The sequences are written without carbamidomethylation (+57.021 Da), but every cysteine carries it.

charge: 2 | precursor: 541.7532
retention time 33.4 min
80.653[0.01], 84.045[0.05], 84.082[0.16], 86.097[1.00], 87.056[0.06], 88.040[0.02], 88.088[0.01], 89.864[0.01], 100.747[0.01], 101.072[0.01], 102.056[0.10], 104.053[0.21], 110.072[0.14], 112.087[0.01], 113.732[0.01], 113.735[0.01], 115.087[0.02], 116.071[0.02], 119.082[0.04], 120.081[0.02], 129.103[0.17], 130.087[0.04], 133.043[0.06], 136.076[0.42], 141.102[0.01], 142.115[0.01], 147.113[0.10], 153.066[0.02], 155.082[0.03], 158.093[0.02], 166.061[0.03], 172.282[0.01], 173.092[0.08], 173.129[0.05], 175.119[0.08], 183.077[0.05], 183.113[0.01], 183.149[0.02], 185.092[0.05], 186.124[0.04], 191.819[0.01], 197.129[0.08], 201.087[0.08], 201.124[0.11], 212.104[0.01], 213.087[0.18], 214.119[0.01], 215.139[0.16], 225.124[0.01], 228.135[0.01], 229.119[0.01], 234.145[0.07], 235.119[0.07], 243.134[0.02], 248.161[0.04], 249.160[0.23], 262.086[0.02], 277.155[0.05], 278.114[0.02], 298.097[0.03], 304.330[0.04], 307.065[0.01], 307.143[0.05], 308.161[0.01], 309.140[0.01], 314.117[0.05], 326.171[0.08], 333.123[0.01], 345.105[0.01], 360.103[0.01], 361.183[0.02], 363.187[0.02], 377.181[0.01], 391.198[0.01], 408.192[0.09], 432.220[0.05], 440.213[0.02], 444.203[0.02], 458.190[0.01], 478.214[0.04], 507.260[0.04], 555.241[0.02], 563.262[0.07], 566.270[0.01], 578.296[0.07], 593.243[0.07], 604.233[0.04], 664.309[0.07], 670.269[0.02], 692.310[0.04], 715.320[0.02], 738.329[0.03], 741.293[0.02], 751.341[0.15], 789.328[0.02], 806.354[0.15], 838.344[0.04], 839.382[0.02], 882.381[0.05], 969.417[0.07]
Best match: IYNVDDESK
How sure: very strong, 99%
Formula: C46H71N11O19 | Calculated mass: 1081.4928 Da | Matched intensity: 48% | Bond coverage: 8 of 8 | Measured neutral mass: 1081.492 Da | Peptide ends: one end was not made by the enzyme
Matched peaks:
- imm L/I, 86.097
- imm Y, 136.076
- a2, 249.160
- y1-18, 129.103
- imm K-17, 84.082
- y7, 806.354
- imm E, 102.056
- y1, 147.113
- y8, 969.417
- y2, 234.145
- y5, 593.243
- imm N, 87.056
- imm E-18, 84.045
- b2, 277.155
- y4, 478.214
- y6, 692.310
- y1-17, 130.087
- y7-17, 789.328
- y3, 363.187
- imm D, 88.040
- YNV internal, 377.181
- DDE internal, 360.103
- b3, 391.198

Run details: The digest was prepared with trypsin. Instrument = Q Exactive.